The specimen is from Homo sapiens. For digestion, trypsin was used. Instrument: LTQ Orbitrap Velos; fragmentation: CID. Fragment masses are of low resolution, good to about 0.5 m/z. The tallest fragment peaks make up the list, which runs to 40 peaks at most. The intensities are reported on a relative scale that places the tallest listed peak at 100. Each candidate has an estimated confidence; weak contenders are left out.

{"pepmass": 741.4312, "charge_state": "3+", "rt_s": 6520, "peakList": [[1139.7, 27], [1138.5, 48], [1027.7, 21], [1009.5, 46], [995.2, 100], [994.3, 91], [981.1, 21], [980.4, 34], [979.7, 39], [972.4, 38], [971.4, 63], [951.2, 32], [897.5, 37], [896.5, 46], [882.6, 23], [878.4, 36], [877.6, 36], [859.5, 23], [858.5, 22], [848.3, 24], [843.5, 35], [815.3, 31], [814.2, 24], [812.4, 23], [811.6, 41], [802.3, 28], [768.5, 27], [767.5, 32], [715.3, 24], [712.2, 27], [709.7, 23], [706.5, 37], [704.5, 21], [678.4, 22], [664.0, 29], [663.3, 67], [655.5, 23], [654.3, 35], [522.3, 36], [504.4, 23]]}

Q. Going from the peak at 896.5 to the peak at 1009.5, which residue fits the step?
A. Between the peaks lies a gap of 113.0, matching leucine or isoleucine (L/I), for which the residue mass is 113.1.

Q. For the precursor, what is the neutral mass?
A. 2221.272 Da [(m/z − 1.00728) × 3].

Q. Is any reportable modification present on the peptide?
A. Yes. Modification(s): a SILAC label on K5, a SILAC label on K14 and a SILAC label on K18.

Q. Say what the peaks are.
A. 522.3 [y4+], 654.3 [y5+], 767.5 [y6+], 896.5 [y7+], 1009.5 [y8+], 1138.5 [y9+], 811.6 [y13++], 877.6 [y14++], 951.2 [y15++], 858.5 [b7+], 971.4 [b8+], 664.0 [b11++], 980.4 [b16++], 504.4 [y4-H2O+], 1027.7 [b17-H2O++], 972.4 [b8+ iso1], 1139.7 [y9+ iso1]

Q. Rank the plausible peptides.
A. AYSFK(+4)EQIIELELK(+4)EEIK(+4)
Assignment confidence: 99%

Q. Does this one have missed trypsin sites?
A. No missed cleavages.

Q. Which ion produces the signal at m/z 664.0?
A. What appears at m/z 664.0 is b11++, namely the first 11 residues (AYSFKEQIIEL), charge 2+.